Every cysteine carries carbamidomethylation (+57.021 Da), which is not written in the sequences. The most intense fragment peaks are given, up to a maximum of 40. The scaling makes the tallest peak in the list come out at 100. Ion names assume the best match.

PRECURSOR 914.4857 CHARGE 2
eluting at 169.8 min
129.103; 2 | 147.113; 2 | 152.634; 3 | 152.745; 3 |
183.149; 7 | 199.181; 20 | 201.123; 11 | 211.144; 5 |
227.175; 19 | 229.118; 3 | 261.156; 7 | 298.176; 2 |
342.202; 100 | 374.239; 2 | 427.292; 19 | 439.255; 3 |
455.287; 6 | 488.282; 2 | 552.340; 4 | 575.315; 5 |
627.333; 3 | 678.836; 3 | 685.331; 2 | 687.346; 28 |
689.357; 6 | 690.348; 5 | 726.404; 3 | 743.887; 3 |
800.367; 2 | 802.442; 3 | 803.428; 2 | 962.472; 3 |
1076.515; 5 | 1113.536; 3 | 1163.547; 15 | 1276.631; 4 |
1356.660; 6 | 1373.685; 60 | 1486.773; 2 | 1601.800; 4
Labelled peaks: 342.202 (b3), 1373.685 (y12), 687.346 (y12²⁺), 199.181 (a2), 427.292 (a4), 227.175 (b2), 1163.547 (y10), 201.123 (int. IS), 183.149 (int. IP-CO), 261.156 (y2), 455.287 (b4), 1356.660 (y12-NH3), 689.357 (y6), 575.315 (y5), 211.144 (int. IP), 1076.515 (y9), 552.340 (b5), 1276.631 (y11), 1601.800 (y14), 743.887 (y13²⁺), 439.255 (int. IDIP), 962.472 (y8), 678.836 (y12-NH3²⁺), 229.118 (int. ID), 802.442 (y7), 298.176 (int. PIS), 685.331 (int. PISNCI), 488.282 (y4), 374.239 (y3), 147.113 (y1), 129.103 (y1-H2O), 1486.773 (y13)
Best hit: LIDIPISNCINSNINK
Reliability: secure, 99%
Modified residues: only the fixed ones
Monoisotopic mass: 1826.9560 Da
Backbone bonds with an ion: 14 of 15
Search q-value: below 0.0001

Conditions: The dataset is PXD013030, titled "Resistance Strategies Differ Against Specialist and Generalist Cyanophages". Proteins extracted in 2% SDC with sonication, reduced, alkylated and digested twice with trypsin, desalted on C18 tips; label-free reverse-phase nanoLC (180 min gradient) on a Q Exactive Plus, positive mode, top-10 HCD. The sample: organism: Synechococcus; treatment: cyanophage infection. The digest was prepared with trypsin. Ion dissociation was performed by HCD.